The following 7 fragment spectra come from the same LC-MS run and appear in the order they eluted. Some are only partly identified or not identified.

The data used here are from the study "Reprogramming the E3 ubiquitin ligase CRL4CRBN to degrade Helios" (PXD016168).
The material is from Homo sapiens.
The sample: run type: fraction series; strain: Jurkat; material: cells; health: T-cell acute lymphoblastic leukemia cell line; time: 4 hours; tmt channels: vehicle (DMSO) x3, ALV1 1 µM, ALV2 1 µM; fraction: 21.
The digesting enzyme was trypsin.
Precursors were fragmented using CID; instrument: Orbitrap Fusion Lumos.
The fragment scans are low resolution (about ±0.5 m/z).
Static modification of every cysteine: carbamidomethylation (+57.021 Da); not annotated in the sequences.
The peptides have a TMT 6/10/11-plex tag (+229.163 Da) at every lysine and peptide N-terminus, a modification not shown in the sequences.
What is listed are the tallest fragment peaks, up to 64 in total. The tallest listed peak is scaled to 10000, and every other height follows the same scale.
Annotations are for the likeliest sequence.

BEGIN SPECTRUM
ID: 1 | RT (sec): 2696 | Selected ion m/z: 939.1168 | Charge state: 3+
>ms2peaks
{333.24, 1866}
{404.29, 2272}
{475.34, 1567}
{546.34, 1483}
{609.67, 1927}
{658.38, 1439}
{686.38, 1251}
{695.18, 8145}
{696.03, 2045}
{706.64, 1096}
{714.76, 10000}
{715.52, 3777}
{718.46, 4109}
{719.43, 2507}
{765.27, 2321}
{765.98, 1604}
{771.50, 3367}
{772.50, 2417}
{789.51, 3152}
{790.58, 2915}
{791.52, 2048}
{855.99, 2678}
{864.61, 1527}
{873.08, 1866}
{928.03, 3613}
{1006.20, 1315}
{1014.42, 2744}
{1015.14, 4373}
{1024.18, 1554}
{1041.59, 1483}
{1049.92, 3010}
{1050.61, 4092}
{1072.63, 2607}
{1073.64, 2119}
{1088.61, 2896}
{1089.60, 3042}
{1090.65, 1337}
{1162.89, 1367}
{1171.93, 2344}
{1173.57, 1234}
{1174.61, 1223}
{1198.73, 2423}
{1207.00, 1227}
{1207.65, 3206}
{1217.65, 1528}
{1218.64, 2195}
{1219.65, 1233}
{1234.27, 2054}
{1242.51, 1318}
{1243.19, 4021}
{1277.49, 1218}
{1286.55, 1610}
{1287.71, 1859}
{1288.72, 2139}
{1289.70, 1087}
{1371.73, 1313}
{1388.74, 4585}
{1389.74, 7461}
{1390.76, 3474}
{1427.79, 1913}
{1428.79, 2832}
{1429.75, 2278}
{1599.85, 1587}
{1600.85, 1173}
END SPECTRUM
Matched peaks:
333.24,y_3
404.29,y_4
475.34,y_5
546.34,y_6
718.46,y_8
789.51,y_9
1088.61,y_12
1217.65,y_13
609.67,y_13++
1427.79,y_15
714.76,y_15++
765.27,y_16++
658.38,b_4
771.50,b_5
1072.63,b_8
1173.57,b_9
1287.71,b_10
1388.74,b_11
864.61,b_14++
1049.92,b_18++
1242.51,b_23++
928.03,y_19-H2O++
1371.73,b_11-NH3
719.43,y_8 iso1
1073.64,b_8 iso1
Ranked matches:
1. NEGQLN(deam)GETNTPIEGNQAGDAAASAR (confidence 85%)
Matched intensity: 41%
Bonds covered: 14 of 25
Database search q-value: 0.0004
Organism: Homo sapiens

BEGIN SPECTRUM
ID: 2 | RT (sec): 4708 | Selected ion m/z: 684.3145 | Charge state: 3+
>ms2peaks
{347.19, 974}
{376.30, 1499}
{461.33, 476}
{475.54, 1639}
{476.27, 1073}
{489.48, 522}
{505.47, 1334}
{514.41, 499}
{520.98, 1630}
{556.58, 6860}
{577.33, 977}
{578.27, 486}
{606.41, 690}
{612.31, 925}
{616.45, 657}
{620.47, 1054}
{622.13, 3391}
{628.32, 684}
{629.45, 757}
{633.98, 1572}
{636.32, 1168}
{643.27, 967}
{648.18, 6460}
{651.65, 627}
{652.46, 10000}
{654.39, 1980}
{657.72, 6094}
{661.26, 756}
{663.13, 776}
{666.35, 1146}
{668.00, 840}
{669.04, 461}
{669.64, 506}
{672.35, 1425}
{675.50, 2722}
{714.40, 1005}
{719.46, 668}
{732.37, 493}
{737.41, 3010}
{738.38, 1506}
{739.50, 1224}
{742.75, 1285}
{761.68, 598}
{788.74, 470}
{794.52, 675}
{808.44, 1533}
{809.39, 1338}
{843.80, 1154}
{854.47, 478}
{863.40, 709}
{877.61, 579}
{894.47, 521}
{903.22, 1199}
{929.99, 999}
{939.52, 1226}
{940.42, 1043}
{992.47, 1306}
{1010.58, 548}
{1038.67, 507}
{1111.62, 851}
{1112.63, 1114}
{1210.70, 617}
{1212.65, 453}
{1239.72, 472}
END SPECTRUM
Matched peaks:
347.19,y_3
476.27,y_4
577.33,y_5
737.41,y_6
808.44,y_7
939.52,y_8
1010.58,y_9
616.45,b_4
877.61,b_6
520.98,b_7++
1111.62,b_8
556.58,b_8++
622.13,b_9++
657.72,b_10++
903.22,b_14++
719.46,y_6-H2O
461.33,y_8-H2O++
648.18,b_10-H2O++
578.27,y_5 iso1
738.38,y_6 iso1
Ranked matches:
1. SGEITCYAMACTETAR selected as M+1 (confidence 90%)
Matched intensity: 44%
Bonds covered: 10 of 15
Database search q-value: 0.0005
Organism: Homo sapiens

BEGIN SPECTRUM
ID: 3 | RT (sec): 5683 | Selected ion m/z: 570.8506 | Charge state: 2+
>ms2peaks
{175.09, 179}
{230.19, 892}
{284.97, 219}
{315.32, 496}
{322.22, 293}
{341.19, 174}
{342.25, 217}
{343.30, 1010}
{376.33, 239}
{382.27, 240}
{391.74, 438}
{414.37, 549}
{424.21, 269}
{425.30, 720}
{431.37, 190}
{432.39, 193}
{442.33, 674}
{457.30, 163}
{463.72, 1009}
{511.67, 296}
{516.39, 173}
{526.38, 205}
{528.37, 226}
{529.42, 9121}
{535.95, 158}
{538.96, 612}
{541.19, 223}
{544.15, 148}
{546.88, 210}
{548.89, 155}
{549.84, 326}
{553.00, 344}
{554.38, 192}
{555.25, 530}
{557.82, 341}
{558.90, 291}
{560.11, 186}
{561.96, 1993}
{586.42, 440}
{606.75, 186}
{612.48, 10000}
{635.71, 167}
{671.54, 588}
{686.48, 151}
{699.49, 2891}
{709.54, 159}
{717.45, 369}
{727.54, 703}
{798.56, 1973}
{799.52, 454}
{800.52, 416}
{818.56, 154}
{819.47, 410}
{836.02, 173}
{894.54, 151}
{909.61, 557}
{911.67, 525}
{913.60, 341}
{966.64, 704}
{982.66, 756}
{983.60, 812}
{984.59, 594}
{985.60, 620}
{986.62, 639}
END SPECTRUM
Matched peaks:
442.33,y_4
612.48,y_6
727.54,y_7
798.56,y_8
343.30,b_1
414.37,b_2
529.42,b_3
586.42,b_4
699.49,b_5
909.61,b_7
966.64,b_8
425.30,y_4-NH3
315.32,a_1
671.54,a_5
561.96,precursor-H2O++
799.52,y_8 iso1
Ranked matches:
1. LAN(deam)GLPLGR (confidence 99%)
Matched intensity: 67%
Bonds covered: 7 of 8
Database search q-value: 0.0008
Organism: Homo sapiens

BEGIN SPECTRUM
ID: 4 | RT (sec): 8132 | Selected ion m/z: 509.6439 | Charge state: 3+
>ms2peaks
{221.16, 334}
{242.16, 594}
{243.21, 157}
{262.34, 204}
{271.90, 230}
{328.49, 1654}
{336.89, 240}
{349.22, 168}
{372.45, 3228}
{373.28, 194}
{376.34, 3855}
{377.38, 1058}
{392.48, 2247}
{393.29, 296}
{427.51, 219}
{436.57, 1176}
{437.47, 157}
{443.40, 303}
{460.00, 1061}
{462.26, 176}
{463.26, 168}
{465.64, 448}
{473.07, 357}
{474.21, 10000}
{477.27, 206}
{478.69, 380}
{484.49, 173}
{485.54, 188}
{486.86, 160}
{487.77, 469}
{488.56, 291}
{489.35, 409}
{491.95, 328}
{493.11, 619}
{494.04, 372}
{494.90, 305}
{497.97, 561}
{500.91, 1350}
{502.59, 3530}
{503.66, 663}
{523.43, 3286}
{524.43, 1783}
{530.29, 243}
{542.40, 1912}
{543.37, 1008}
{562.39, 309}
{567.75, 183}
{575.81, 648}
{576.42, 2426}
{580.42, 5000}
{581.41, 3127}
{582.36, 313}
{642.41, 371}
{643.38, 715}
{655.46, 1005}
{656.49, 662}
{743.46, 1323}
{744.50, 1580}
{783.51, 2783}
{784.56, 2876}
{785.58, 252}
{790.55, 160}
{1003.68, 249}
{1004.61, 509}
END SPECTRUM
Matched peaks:
376.34,y_1
523.43,y_2
262.34,y_2++
580.42,y_3
743.46,y_4
372.45,y_4++
436.57,y_5++
443.40,b_2
655.46,b_4
328.49,b_4++
783.51,b_5
392.48,b_5++
474.21,b_6++
1003.68,b_7
502.59,b_7++
562.39,y_3-H2O
542.40,b_3 or y_7++
377.38,y_1 iso1
Ranked matches:
1. NVVLQYGFK selected as M+1 (confidence 99%)
Matched intensity: 61%
Bonds covered: 6 of 8
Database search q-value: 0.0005
Organism: Homo sapiens

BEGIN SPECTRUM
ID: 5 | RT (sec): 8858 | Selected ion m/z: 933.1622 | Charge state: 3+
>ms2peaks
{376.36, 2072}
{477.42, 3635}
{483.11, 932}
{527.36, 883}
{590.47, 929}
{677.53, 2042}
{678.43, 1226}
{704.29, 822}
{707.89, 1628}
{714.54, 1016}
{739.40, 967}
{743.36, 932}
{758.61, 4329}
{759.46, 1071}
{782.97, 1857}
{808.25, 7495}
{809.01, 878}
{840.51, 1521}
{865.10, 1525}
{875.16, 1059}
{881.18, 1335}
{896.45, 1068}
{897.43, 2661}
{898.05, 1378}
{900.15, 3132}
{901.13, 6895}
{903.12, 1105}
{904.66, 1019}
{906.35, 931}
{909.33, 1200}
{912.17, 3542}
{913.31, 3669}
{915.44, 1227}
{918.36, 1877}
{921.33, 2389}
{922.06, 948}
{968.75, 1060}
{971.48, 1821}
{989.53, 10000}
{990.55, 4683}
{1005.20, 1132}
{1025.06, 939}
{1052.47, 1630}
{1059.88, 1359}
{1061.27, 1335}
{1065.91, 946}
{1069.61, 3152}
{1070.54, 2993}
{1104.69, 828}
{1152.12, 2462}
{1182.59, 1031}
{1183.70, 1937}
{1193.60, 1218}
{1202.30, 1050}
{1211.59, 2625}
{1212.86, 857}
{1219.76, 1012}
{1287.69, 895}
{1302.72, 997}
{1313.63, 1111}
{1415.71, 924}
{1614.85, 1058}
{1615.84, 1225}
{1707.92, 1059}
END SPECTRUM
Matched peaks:
376.36,y_1
477.42,y_2
590.47,y_3
677.53,y_4
840.51,y_5
1069.61,y_7
1182.59,y_8
904.66,y_15++
989.53,b_7
758.61,b_13++
1614.85,b_14
808.25,b_14++
971.48,b_7-H2O
1202.30,b_21-H2O++
990.55,b_7 iso1
1615.84,b_14 iso1
Ranked matches:
1. STQEQSVPAESAAVLNDYSLTK selected as M+1 (confidence 70%)
2. STQEQ(deam)SVPAESAAVLNDYSLTK (confidence 10%)

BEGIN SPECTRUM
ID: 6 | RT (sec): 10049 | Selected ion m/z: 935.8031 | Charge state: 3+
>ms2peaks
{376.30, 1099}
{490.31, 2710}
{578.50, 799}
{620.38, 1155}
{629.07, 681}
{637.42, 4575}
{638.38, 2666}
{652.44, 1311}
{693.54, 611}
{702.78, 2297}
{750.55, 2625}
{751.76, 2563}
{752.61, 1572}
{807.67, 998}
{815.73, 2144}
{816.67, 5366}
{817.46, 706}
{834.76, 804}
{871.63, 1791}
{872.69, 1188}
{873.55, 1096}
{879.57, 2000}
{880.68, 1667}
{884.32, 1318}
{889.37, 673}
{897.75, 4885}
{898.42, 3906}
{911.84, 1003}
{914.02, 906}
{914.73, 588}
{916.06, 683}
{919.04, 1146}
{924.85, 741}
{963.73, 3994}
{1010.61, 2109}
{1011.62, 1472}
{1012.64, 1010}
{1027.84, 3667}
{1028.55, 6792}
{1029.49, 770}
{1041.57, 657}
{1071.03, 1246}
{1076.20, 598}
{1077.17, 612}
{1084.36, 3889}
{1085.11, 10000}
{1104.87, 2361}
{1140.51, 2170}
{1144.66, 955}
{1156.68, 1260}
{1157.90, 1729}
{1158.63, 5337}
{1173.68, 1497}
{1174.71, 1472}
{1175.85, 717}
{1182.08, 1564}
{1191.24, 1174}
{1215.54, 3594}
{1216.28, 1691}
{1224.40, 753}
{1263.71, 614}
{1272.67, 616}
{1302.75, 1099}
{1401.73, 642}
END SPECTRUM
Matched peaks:
376.30,y_1
490.31,y_2
637.42,y_3
750.55,y_4
879.57,y_5
1010.61,y_6
1173.68,y_7
1302.75,y_8
1401.73,y_9
1077.17,y_16++
652.44,b_4
629.07,b_10++
702.78,b_11++
816.67,b_13++
897.75,b_14++
963.73,b_15++
1027.84,b_16++
1084.36,b_17++
1215.54,b_19++
1156.68,y_7-NH3
693.54,b_11-H2O++
807.67,b_13-H2O++
1011.62,y_6 iso1
Ranked matches:
1. HDAVYGPADTM(ox)VQ(deam)YMELFNK selected as M+1 (confidence 85%)
Matched intensity: 43%
Bonds covered: 11 of 19
Organism: Homo sapiens

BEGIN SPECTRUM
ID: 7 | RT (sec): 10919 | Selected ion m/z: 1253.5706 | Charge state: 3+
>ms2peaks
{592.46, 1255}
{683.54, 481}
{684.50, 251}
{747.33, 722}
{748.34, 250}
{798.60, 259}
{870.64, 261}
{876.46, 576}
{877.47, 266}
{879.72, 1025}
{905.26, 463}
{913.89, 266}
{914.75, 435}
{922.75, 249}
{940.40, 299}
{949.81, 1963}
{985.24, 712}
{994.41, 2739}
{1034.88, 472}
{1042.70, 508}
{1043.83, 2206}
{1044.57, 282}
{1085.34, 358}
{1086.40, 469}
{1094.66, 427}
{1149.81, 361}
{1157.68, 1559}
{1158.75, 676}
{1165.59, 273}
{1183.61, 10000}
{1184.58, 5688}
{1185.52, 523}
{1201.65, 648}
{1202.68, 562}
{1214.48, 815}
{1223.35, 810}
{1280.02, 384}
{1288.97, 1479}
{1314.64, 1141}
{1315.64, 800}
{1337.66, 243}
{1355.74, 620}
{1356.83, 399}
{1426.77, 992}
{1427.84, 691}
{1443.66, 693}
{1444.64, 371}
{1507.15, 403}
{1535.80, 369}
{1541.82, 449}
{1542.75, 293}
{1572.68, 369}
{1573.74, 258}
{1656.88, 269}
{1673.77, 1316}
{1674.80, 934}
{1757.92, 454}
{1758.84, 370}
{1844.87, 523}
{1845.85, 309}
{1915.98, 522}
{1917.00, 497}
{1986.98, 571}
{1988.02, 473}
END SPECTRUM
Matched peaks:
747.33,y_7
876.46,y_8
1086.40,y_10
1183.61,y_11
592.46,y_11++
1314.64,y_12
1443.66,y_13
1572.68,y_14
1673.77,y_15
683.54,b_5
798.60,b_6
1042.70,b_8
1157.68,b_9
1355.74,b_11
1426.77,b_12
1541.82,b_13
1656.88,b_14
1757.92,b_15
879.72,b_15++
1844.87,b_16
1915.98,b_17
1986.98,b_18
994.41,b_18++
1043.83,b_19++
1223.35,b_22++
1288.97,b_23++
1165.59,y_11-H2O
949.81,b_17-H2O++ or y_18-NH3++
1214.48,b_22-H2O++ or b_22-NH3++
684.50,b_5 iso1
748.34,y_7 iso1
877.47,y_8 iso1
1184.58,y_11 iso1
1315.64,y_12 iso1
1356.83,b_11 iso1
1427.84,b_12 iso1
1444.64,y_13 iso1
1542.75,b_13 iso1
1573.74,y_14 iso1
1674.80,y_15 iso1
1758.84,b_15 iso1
1845.85,b_16 iso1
1917.00,b_17 iso1
1988.02,b_18 iso1
Ranked matches:
1. LGLGIDEDDPTADDTSAAVTEEMPPLEGDDD(-h2o)TSR (confidence 20%)
2. LGLGIDEDDPTADDTSAAVTEEMPPLEGD(-h2o)DDTSR (confidence 20%)
3. LGLGIDEDDPTADDTSAAVTEEMPPLEGDD(-h2o)DTSR (confidence 20%)
4. LGLGIDEDDPTADDTSAAVTEEMPPLEGDDDTS(-h2o)R (confidence 15%)